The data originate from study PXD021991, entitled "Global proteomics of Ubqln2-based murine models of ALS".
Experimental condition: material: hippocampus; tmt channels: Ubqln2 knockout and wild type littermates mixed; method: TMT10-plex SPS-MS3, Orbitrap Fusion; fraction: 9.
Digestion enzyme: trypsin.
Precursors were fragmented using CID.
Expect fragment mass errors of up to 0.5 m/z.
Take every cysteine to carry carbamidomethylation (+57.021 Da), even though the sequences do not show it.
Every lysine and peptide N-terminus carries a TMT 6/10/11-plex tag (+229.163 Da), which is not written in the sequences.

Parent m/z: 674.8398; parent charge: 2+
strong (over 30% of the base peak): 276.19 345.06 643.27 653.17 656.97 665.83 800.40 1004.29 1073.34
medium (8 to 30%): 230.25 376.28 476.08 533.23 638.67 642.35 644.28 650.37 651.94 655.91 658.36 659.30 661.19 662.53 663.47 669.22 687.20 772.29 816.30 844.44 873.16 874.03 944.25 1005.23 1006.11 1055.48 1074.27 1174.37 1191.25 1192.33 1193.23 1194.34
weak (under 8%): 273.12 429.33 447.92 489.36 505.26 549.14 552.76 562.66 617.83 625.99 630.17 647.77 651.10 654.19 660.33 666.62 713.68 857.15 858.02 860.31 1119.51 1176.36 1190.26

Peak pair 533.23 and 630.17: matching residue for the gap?
The spacing comes out at 96.94. That corresponds to proline (P), residue mass 97.05.

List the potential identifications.
DMGPGLGSETR
Confidence: 99%

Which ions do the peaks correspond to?
y2 (276.19), y5 (549.14), y8 (816.30), y9 (873.16), y10 (1004.29), b1 (345.06), b2 (476.08), b3 (533.23), b4 (630.17), b5 (687.20), b6 (800.40), b7 (857.15), b8 (944.25), b9 (1073.34), b10 (1174.37), b5-H2O (669.22), b9-H2O (1055.48), a2 (447.92), a3 (505.26), a6 (772.29), precursor-H2O^2+ (665.83), y10 isotope (1005.23), b9 isotope (1074.27)

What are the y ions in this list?
y2, y5, y8, y9 and y10.

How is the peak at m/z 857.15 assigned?
For m/z 857.15, the assignment is b7: the first 7 residues (DMGPGLG), charge 1+.